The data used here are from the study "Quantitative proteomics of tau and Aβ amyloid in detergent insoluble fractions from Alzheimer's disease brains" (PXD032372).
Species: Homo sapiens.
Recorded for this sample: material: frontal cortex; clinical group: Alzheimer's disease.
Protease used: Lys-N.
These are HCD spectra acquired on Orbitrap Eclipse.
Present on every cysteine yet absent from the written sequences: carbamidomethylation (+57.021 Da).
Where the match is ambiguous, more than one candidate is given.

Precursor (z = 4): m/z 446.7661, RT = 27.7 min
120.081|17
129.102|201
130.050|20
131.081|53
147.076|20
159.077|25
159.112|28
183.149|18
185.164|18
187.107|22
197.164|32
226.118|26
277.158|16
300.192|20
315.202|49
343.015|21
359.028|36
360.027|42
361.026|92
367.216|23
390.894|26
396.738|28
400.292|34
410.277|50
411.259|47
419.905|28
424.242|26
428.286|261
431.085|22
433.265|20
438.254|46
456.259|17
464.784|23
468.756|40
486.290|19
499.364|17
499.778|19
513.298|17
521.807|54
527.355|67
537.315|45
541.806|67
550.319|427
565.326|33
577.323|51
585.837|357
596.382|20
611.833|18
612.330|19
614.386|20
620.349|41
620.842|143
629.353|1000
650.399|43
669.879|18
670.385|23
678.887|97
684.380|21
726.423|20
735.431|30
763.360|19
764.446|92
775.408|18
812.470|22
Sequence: KSVLVSAGNVKRERIQ 99%
Modifications: none | Chemical formula: C76H138N26O23 | Calculated monoisotopic mass: 1783.0428 Da | Share of listed intensity explained: 75% | Backbone bonds with an ion: 8 of 15 | Protein match: Cytoplasmic dynein 1 heavy chain 1 (DYNC1H1, Q14204) | Position in protein: 2094-2109 | Organism: Homo sapiens | Precursor neutral mass: 1783.035 Da | Residues the ladder does not order: K1-V3, V10-I15
Fragment matches:
y11 2+: 629.353
y9 2+: 550.319
y10 2+: 585.837
b4: 428.286
y11-NH3 2+: 620.842
y12 2+: 678.887
y9-NH3 2+: 541.806
b5: 527.355
y8 2+: 521.807
SA-CO internal: 131.081
y10-NH3 2+: 577.323
b4-H2O: 410.277
b3: 315.202
b4-NH3: 411.259
y11-H2O 2+: 620.349
a4: 400.292
y13 2+: 735.431
y11 3+: 419.905
SV-CO internal: 159.112
y10 3+: 390.894
SA internal: 159.077
y7 2+: 464.784
y12-H2O 2+ iso1: 670.385
y9 3+: 367.216
SV internal: 187.107
y6-NH3: 812.470
y5-NH3: 684.380
b6: 614.386
y1-NH3: 130.050
y1: 147.076
SVL internal: 300.192
b6-H2O: 596.382
y13-H2O 2+: 726.423
y12-H2O 2+: 669.879
y8-NH3 2+: 513.298